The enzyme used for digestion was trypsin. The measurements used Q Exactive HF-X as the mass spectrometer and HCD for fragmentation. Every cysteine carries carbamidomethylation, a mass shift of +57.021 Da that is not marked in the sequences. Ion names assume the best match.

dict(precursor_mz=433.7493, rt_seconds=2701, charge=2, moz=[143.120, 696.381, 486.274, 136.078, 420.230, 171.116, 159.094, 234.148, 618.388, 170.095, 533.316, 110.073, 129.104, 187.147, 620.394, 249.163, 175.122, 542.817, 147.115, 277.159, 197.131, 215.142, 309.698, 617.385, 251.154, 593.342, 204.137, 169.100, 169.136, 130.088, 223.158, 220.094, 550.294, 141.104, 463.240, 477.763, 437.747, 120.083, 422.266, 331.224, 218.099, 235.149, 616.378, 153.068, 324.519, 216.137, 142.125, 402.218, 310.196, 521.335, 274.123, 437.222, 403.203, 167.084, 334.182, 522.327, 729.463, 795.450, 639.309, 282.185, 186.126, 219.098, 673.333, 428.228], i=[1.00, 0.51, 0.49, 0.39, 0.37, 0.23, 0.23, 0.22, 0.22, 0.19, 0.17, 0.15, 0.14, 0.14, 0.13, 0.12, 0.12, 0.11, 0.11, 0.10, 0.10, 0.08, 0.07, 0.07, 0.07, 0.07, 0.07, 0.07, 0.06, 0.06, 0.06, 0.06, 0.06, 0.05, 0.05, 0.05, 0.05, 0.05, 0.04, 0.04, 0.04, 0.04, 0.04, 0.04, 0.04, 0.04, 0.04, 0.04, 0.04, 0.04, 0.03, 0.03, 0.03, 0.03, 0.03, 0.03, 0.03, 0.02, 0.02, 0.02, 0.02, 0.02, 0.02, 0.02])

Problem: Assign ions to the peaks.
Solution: {"147.115": "y1 +K", "234.148": "y2 +S", "420.230": "y3 +W", "533.316": "y4 +L", "696.381": "y5 +Y", "795.450": "y6 +V", "171.116": "b2 +AV", "334.182": "b3 +Y", "129.104": "y1-H2O", "130.088": "y1-NH3", "216.137": "y2-H2O", "402.218": "y3-H2O", "403.203": "y3-NH3", "143.120": "a2", "249.163": "internal YL-CO", "274.123": "internal WS", "277.159": "internal YL", "463.240": "internal YLW", "136.078": "Imm-Y", "159.094": "Imm-W"}

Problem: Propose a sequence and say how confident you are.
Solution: AVYLWSK (prob. 99%)

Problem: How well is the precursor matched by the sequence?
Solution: The calculated m/z equals 433.7422; accordingly, the error equals +16.4 ppm.

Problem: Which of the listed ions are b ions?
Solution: b2 and b3.